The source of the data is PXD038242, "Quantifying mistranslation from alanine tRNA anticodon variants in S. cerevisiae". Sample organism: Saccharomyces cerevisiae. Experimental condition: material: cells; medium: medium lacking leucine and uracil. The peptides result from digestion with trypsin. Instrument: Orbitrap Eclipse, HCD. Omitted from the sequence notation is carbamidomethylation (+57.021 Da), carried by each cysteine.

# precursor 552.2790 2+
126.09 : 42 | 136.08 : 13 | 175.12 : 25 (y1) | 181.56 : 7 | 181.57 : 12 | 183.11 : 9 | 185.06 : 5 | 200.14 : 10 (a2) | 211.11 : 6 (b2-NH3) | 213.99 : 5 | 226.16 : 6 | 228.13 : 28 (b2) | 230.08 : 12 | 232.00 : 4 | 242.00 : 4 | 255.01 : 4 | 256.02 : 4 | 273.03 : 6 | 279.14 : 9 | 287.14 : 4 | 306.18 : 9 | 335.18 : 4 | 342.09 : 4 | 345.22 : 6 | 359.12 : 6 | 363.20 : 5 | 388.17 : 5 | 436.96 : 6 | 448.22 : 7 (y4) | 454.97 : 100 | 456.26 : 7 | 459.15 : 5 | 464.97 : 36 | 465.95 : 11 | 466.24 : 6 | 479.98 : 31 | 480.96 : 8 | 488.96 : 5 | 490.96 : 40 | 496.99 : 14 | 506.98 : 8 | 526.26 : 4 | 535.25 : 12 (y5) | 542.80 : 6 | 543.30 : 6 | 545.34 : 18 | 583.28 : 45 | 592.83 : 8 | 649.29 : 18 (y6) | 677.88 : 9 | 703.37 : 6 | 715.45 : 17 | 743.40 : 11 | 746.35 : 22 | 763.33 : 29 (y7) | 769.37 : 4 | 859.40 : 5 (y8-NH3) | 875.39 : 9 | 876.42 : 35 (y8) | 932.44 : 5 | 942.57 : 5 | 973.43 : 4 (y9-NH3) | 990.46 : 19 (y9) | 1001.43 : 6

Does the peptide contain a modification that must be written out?
No.

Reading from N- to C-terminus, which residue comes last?
That is arginine (R).

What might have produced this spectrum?
INLNNSGTDR (prob. 0.99)

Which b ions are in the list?
b2.

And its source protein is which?
Protein SYC1 (SYC1, Q08553), residues 15 to 24.

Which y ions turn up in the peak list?
y1, y4, y5, y6, y7, y8 and y9.